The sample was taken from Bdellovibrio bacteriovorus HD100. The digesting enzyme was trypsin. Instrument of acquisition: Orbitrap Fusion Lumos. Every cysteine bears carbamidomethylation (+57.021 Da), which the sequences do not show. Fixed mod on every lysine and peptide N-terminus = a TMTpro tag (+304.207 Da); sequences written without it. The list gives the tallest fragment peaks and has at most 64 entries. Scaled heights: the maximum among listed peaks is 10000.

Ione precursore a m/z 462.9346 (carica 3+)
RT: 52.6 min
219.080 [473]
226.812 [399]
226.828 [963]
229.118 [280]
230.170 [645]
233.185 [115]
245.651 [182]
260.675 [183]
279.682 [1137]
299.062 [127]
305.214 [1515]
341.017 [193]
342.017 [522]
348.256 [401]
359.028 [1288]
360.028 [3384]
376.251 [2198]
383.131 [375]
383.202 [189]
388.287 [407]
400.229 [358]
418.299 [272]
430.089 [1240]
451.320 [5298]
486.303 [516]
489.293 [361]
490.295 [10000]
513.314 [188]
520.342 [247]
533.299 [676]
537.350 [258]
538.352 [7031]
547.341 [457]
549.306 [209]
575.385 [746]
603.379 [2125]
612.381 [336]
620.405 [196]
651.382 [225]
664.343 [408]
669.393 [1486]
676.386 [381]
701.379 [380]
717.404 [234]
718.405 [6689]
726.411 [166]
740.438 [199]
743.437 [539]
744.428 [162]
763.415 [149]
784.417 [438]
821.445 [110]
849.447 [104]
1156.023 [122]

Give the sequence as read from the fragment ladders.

The 3+ precursor ion, m/z 462.9346, has neutral mass 1385.782 Da.

y ladder (C-terminus first), start = water + proton (19.018):
y1 451.320: +432.302 = K(+304.21)
y2 538.352: +87.032 = S
y3 669.393: +131.041 = M
y4 784.417: +115.024 = D
MH+ - last y ion: 602.37 = a gap that this step does not resolve

Here is the b series, read from the N-terminus and starting from a proton (1.007):
b1 376.251: +375.244 = A with the terminal +304.21
b2 490.295: +114.044 = N
b3 603.379: +113.084 = L/I
b4 718.405: +115.026 = D
b5 849.447: +131.042 = M
Remaining mass between the last b ion and MH+ - H2O: 519.33 = perhaps K(+304.21) + S (order unknown)

ANLDMSK matches; calculated mass 1385.783 Da. The mass differences alone cannot distinguish L from I.

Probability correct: 0.99
Marked peaks:
m/z 219.080: internal MS
m/z 229.118: internal LD
m/z 260.675: y2-H2O²⁺
m/z 305.214: cleaved tag
m/z 348.256: a1
m/z 376.251: b1
m/z 451.320: y1
m/z 490.295: b2
m/z 520.342: y2-H2O
m/z 538.352: y2
m/z 575.385: a3
m/z 603.379: b3
m/z 651.382: y3-H2O
m/z 669.393: y3
m/z 701.379: b4-NH3
m/z 718.405: b4
m/z 784.417: y4
m/z 821.445: a5
m/z 849.447: b5